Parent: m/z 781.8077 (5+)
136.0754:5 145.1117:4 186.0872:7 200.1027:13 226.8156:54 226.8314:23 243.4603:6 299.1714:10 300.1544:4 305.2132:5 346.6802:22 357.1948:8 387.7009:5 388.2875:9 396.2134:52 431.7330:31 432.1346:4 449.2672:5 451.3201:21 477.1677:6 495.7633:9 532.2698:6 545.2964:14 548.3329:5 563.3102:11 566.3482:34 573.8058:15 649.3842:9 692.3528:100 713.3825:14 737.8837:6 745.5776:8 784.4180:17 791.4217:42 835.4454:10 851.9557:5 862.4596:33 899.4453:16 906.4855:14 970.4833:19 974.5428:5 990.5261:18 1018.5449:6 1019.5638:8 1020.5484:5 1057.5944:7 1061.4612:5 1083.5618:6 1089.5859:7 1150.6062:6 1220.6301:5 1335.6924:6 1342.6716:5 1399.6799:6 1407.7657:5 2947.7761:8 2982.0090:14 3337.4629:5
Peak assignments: 186.09 int AN; 200.10 int AQ; 299.17 int VAQ; 300.15 int EVA; 305.21 cleaved tag; 357.19 y3(2+); 449.27 b2; 451.32 y1; 545.30 b3-H2O; 548.33 y2-H2O; 563.31 b3; 566.35 y2; 649.38 y3-CH4SO; 692.35 b4; 713.38 y3; 784.42 y4; 791.42 b5; 835.45 y5-CH4SO; 862.46 b6; 899.45 y5; 906.49 y6-CH4SO; 970.48 y6; 990.53 b7; 1019.56 y7-CH4SO; 1083.56 y7; 1089.59 b8; 1150.61 y8-CH4SO; 1335.69 y19-H2O(2+); 1342.67 y9; 1399.68 y10
Match: [TMTpro]-GSNEVAQVGAISANNDK[TMTpro]EIGQMLADAM[Oxidation]DK[TMTpro], 99%
Modifications: a TMTpro tag on the N-terminus, a TMTpro tag on K17, oxidation on M27 and a TMTpro tag on K29
Chemical formula: C145[13C]21H277N39[15N]6O57S2
Calculated monoisotopic mass: 3904.0128 Da
Precursor error: -2.7 ppm
Share of listed intensity explained: 59%
Bond coverage: 16 of 28
Protein match: Chaperonin GroEL (groEL, Q6MRI1)
Stretches of unproven order: G1-S2, G9-I19, Q21-M22

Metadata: The sample analysed here came from Bdellovibrio bacteriovorus HD100. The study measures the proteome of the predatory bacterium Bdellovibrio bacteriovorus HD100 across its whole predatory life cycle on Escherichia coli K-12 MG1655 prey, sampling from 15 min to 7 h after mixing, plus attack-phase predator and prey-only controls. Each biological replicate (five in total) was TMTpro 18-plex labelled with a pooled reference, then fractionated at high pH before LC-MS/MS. Sample conditions: strain: HD100 and K-12 MG1655; material: cell pellet; genotype: wild type; medium: Ca/HEPES buffer. The protease here was trypsin. Instrument for these spectra: Orbitrap Fusion Lumos.